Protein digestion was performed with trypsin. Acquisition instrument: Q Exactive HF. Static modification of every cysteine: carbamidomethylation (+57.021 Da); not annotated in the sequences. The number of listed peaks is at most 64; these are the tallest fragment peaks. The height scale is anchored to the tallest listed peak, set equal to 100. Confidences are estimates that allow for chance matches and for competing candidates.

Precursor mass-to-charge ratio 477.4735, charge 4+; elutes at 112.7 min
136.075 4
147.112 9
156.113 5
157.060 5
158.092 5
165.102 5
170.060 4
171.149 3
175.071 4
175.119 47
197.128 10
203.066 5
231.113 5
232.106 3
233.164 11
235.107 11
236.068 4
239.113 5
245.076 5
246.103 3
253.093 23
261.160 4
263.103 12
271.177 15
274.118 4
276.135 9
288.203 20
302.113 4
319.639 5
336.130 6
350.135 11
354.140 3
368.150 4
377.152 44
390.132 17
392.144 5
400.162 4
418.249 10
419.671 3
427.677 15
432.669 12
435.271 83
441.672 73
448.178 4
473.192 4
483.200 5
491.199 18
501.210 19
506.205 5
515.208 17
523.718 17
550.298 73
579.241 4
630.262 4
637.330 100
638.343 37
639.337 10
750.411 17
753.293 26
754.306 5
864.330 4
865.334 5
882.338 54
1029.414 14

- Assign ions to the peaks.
  y1 (175.119); y2 (288.203); y3 (435.271); y4 (550.298); y5 (637.330); y6 (750.411); b2 (253.093); b3 (354.140); b4 (491.199); b4^2+ (246.103); b5^2+ (319.639); b6 (753.293); b6^2+ (377.152); b7 (882.338); b7^2+ (441.672); b8 (1029.414); b8^2+ (515.208); b9^2+ (579.241); y1-NH3 (158.092); y2-NH3 (271.177); y3-NH3 (418.249); b3-H2O (336.130); b4-H2O (473.192); b6-H2O^2+ (368.150); b7-H2O (864.330); b7-H2O^2+ (432.669); b8-H2O^2+ (506.205); internal SD-CO (175.071); internal SD (203.066); internal FL-CO (233.164); internal FD-CO (235.107); internal HT (239.113); internal DE (245.076); internal FL (261.160); internal FD (263.103); internal FQ (276.135); internal SDF (350.135); internal FDE (392.144); internal HFD (400.162); internal THFD (501.210)

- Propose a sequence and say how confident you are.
  DHTHFDEFQISDFLR
Posterior probability: 99%
Not ruled out: none found

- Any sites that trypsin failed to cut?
  There are none.

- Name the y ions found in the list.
  y1, y2, y3, y4, y5 and y6.

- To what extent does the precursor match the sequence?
  The deviation from the calculated m/z of 477.4734 is +0.2 ppm.

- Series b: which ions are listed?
  b2, b3, b4, b5, b6, b7, b8 and b9.